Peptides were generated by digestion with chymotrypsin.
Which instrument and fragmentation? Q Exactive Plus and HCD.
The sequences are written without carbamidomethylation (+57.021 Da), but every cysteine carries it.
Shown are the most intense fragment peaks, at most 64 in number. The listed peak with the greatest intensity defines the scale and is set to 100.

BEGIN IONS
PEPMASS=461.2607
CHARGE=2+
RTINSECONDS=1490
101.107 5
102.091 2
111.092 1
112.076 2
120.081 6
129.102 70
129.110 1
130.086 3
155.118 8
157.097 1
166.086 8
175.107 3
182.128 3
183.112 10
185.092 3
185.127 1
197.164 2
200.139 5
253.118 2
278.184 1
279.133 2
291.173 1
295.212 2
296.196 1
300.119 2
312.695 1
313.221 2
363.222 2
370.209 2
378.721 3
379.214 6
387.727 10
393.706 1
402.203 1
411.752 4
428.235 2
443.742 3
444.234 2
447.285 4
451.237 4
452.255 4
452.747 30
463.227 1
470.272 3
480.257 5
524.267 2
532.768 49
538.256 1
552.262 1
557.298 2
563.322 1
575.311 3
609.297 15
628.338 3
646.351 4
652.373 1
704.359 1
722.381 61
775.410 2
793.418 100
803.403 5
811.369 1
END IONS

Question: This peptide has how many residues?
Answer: Length: 8 residues.

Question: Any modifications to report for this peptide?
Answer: No reportable modification.

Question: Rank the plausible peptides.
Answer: KALERASF (0.99)

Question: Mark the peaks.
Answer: 793.418 (y7); 722.381 (y6); 452.747 (precursor-NH3 2+); 609.297 (y5); 183.112 (b2-NH3); 166.086 (y1); 120.081 (immonium F); 101.107 (a1); 480.257 (y4); 200.139 (b2); 452.255 (precursor-H2O 2+); 182.128 (b2-H2O); 378.721 (b7 2+); 470.272 (internal ALER); 253.118 (y2); 370.209 (b7-NH3 2+); 775.410 (y7-H2O); 295.212 (b3-H2O); 313.221 (b3); 291.173 (b5-NH3 2+); 463.227 (y4-NH3); 652.373 (b6-NH3); 296.196 (b3-NH3); 185.127 (internal AL)

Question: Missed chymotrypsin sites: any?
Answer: It contains 1, located after L3.

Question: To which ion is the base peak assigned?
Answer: The m/z 793.418 peak is y7, meaning the last 7 residues (ALERASF), charge 1+.